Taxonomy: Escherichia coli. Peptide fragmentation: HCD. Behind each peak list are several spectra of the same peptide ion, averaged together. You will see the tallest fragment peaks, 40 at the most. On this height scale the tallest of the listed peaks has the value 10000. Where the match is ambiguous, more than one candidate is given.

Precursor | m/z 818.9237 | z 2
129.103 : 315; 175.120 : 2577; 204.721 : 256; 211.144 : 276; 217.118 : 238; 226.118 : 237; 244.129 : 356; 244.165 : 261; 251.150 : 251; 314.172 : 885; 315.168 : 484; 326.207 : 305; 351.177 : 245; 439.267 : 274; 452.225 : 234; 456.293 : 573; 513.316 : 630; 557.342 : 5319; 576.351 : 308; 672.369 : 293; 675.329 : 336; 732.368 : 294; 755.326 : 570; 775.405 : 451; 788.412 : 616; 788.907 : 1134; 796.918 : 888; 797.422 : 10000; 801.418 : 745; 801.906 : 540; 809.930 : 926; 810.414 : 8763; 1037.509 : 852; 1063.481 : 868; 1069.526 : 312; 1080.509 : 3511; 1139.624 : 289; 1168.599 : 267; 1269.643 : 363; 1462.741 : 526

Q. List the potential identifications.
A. [Carbamyl]-IGHTVEREDTPAIR (prob. 0.99)

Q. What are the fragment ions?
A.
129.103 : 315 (a1); 175.120 : 2577 (y1); 204.721 : 256 (unknown); 211.144 : 276 (unknown); 217.118 : 238 (unknown); 226.118 : 237 (unknown); 244.129 : 356 (unknown); 244.165 : 261 (unknown); 251.150 : 251 (unknown); 314.172 : 885 (unknown); 315.168 : 484 (unknown); 326.207 : 305 (unknown); 351.177 : 245 (b3); 439.267 : 274 (y4-NH3); 452.225 : 234 (b4); 456.293 : 573 (y4); 513.316 : 630 (unknown); 557.342 : 5319 (y5); 576.351 : 308 (unknown); 672.369 : 293 (y6); 675.329 : 336 (b12^2); 732.368 : 294 (y13-NH3^2); 755.326 : 570 (unknown); 775.405 : 451 (unknown); 788.412 : 616 (unknown); 788.907 : 1134 (unknown); 796.918 : 888 (unknown); 797.422 : 10000 (unknown); 801.418 : 745 (y7); 801.906 : 540 (unknown); 809.930 : 926 (unknown); 810.414 : 8763 (prec-NH3^2); 1037.509 : 852 (unknown); 1063.481 : 868 (b9-NH3); 1069.526 : 312 (y9-NH3); 1080.509 : 3511 (b9); 1139.624 : 289 (unknown); 1168.599 : 267 (y10-NH3); 1269.643 : 363 (y11-NH3); 1462.741 : 526 (b13)